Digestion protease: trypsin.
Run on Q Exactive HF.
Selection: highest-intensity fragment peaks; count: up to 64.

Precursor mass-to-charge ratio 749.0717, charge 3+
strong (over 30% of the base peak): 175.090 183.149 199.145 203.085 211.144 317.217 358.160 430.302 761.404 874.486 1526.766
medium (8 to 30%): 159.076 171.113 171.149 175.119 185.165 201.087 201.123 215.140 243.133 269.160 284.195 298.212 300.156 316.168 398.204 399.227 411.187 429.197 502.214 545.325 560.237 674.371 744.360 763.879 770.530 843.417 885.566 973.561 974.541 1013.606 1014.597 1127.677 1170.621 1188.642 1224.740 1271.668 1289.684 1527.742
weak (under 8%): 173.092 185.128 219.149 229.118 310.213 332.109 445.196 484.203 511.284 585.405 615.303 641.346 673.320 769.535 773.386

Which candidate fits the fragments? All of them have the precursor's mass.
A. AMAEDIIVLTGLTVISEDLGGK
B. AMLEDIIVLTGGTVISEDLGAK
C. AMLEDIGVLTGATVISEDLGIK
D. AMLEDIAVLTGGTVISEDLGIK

AMLEDIAVLTGGTVISEDLGIK (D). Count of matched b and y ions: 5 for A, 4 for B, 11 for C and 15 for D.

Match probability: 99%
Assignments:
159.076,internal-TG
171.113,internal-AV
175.090,a2
185.128,internal-IA
201.123,internal-TV
203.085,b2
215.140,internal-LT
229.118,internal-DI
243.133,internal-LE
284.195,internal-IAV
300.156,internal-DIA
316.168,b3
317.217,y3
332.109,internal-SED
358.160,internal-LED
429.197,internal-EDIA
430.302,y4
545.325,y5
560.237,b5
673.320,b6
674.371,y6
744.360,b7
761.404,y7
843.417,b8
874.486,y8
973.561,y9
1170.621,y12-H2O
1188.642,y12
1271.668,y13-H2O
1289.684,y13